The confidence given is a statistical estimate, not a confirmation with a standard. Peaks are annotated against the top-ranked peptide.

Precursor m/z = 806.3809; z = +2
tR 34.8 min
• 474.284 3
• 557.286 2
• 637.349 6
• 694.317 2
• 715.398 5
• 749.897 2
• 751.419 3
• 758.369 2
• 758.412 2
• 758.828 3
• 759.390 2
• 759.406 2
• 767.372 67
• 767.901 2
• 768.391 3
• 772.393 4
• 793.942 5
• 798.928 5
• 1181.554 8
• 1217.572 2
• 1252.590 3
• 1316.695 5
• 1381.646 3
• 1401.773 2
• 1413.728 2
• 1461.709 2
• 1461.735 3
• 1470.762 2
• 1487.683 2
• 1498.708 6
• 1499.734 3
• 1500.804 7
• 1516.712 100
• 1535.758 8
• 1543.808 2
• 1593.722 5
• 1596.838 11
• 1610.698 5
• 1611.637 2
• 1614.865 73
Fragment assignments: {"y3 +WLR": 474.28, "y4 +Y": 637.35, "y9": 1181.55, "y10 +A": 1252.59}
Leading candidate: MN(+0.98)LADN(+0.98)EGKYWLR, probability 25%; alternatively MNLADN(+0.98)EGKYWLR as its M+1 isotope, probability 10%
A deamidated peptide is hard to tell from a heavier isotope of the unmodified one.

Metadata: In terms of species, the sample is from Chryseobacterium nematophagum. Sample details: material: culture supernatant (secreted proteins); genotype: wild type; time: overnight culture; extract: TCA precipitation. Protease: trypsin. The spectra were recorded on timsTOF HT.